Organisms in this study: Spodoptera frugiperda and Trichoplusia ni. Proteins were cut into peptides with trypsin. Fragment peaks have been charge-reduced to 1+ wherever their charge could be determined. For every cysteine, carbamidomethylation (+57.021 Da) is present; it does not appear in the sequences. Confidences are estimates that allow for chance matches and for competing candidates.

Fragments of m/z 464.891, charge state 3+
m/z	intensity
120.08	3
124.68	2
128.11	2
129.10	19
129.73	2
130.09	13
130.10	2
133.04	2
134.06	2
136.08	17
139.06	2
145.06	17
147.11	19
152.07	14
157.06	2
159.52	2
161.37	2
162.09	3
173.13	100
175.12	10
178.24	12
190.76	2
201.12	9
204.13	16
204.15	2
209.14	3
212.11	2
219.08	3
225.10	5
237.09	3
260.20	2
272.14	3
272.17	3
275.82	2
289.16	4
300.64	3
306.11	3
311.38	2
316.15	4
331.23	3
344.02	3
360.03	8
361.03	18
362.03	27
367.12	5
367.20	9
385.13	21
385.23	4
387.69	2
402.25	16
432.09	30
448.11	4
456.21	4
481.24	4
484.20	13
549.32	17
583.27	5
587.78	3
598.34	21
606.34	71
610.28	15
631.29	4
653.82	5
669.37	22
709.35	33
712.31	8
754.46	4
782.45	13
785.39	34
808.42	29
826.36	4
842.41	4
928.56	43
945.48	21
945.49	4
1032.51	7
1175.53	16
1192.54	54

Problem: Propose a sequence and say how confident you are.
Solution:
1. SLCSHVVENYGK [99%]

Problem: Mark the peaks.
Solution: 129.10 -> y1-H2O, 130.09 -> y1-NH3, 133.04 -> immonium C(cam), 136.08 -> immonium Y, 147.11 -> y1, 173.13 -> a2, 201.12 -> b2, 204.13 -> y2, 367.12 -> internal CSH-H2O, 367.20 -> y3, 385.13 -> internal CSH, 481.24 -> y4, 484.20 -> internal CSHV, 610.28 -> y5, 709.35 -> y6, 808.42 -> y7, 945.48 -> y8, 1032.51 -> y9, 1175.53 -> y10-NH3, 1192.54 -> y10

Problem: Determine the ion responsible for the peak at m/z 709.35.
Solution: mz=709.35; ion=y6; description=the last 6 residues (VENYGK), charge 1+